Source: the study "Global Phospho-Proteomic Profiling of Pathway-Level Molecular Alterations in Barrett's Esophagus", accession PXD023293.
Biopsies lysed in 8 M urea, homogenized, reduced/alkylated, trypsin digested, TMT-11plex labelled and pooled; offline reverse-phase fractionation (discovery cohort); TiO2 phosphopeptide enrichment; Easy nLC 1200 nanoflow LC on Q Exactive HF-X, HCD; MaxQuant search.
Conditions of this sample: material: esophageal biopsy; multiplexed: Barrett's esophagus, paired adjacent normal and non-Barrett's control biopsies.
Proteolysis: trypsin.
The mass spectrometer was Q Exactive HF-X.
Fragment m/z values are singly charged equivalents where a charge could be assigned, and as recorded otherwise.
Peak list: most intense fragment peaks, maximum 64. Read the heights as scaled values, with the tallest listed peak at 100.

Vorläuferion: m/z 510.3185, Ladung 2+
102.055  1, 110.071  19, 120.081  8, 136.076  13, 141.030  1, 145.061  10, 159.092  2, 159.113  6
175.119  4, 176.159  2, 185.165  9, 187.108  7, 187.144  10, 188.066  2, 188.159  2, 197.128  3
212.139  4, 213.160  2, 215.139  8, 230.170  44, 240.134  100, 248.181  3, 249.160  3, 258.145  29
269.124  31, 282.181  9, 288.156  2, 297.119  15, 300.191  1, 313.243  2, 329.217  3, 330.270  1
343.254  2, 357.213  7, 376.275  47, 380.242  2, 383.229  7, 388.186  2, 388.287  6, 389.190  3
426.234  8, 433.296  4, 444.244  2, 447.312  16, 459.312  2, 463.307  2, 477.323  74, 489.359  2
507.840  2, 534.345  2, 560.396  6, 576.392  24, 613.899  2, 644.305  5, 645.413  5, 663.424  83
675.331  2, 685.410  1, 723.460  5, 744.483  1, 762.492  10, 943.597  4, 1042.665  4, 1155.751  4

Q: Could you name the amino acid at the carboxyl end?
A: Residue: lysine (K).

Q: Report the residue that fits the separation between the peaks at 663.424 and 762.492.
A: The gap comes to 99.068. The residue that fits is valine (V), residue mass 99.068.

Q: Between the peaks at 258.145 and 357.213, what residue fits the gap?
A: Taking the difference yields 99.068, in agreement with valine (V), residue mass 99.068.

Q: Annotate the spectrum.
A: y1 +K(tmt) at 376.275, y2 +I at 489.359, y3 +S at 576.392, y4 +S at 663.424, y5 +V at 762.492, b3 +GTV at 258.145, b4 +V at 357.213, b5 +S at 444.244, y4-H2O at 645.413, y5-H2O at 744.483, b3-H2O at 240.134, b5-H2O at 426.234, a4 at 329.217, int. VS-CO at 159.113, int. VS at 187.108, int. TVV-H2O at 282.181, int. SSI at 288.156, int. TVV at 300.191, cleaved tag at 230.170

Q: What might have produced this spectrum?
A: GTVVSSIK(tmt)
Match confidence: near certain

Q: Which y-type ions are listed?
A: y1, y2, y3, y4 and y5.